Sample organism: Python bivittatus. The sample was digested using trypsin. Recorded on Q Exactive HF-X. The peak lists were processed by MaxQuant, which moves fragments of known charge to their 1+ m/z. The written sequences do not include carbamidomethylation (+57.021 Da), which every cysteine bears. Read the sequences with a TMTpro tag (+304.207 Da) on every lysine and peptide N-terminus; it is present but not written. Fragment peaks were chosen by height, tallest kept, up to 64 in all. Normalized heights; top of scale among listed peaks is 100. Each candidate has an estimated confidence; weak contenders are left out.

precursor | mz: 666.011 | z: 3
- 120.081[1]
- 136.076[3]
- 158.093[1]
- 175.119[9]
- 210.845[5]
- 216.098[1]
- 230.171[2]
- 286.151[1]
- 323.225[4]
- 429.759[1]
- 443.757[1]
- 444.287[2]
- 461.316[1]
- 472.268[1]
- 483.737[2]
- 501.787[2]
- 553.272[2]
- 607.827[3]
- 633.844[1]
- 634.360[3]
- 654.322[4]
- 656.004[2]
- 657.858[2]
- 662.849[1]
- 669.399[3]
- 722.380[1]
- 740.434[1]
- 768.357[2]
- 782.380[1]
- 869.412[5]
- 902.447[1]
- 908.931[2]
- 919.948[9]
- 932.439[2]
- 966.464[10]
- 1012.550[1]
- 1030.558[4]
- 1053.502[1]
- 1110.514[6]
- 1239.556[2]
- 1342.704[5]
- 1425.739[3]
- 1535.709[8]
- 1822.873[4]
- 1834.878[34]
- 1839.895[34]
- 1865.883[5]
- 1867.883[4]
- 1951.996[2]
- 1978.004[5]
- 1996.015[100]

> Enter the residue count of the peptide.
Length: 16 residues.

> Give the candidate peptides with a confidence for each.
RPGAAEGSPSQTYSQR
Reliability: 0.99
Could also be: nothing close

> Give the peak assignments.
imm. Y 136.076
y(1)-17 158.093
y(1) 175.119
y(2)-17 286.151
b(6)^2 443.757
b(1) 461.316
b(7)^2 472.268
y(8)^2 483.737
y(4) 553.272
b(10)^2 607.827
y(5) 654.322
b(11)-18^2 662.849
b(4)-17 669.399
b(12)^2 722.380
b(5)-17 740.434
y(15)^2 768.357
y(6) 782.380
y(7) 869.412
b(15)-18^2 902.447
y(8) 966.464
b(8)-18 1012.550
b(8) 1030.558
y(9) 1053.502
y(10) 1110.514
y(11) 1239.556
b(11) 1342.704
b(12)-18 1425.739
y(15) 1535.709
precursor 1996.015

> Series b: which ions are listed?
b1, b6, b7, b8, b10, b11 and b12.

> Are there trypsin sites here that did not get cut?
No site was missed.